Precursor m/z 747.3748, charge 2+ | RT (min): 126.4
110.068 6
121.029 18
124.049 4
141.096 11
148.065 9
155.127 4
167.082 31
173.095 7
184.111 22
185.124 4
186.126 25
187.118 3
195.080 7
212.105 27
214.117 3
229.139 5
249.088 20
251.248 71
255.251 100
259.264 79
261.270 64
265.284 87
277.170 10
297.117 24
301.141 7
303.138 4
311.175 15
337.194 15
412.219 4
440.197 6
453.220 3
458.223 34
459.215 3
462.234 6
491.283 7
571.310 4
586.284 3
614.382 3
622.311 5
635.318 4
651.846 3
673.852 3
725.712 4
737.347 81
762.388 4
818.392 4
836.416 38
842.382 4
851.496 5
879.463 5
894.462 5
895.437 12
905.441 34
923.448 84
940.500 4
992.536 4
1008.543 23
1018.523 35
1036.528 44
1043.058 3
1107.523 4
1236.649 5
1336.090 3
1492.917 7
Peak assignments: 412.219 -> int. SLPN | 458.223 -> y4 | 491.283 -> b2 | 571.310 -> y5 | 622.311 -> b3 | 737.347 -> b4 | 818.392 -> b5-H2O | 836.416 -> b5 | 905.441 -> b6-H2O | 923.448 -> b6 | 1008.543 -> a7 | 1018.523 -> b7-H2O | 1036.528 -> b7
Possible identities:
#1 [TMTpro]-ADMDVSLPNVE | almost certain
Chemical formula: C57[13C]7H105N13[15N]2O23S; Intensity explained: 34%; Neutral mass: 1492.735 Da; Specificity: one end was not made by the enzyme

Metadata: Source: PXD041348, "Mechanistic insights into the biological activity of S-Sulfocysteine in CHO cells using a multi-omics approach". The sample was sourced from Cricetulus griseus. The sample: run type: fraction series; strain: CHO-K1 GS; material: cells; extract: tryptic peptides, high pH reversed-phase fraction; fraction: fraction 1. The protease here was trypsin. Note that the instrument was timsTOF Pro.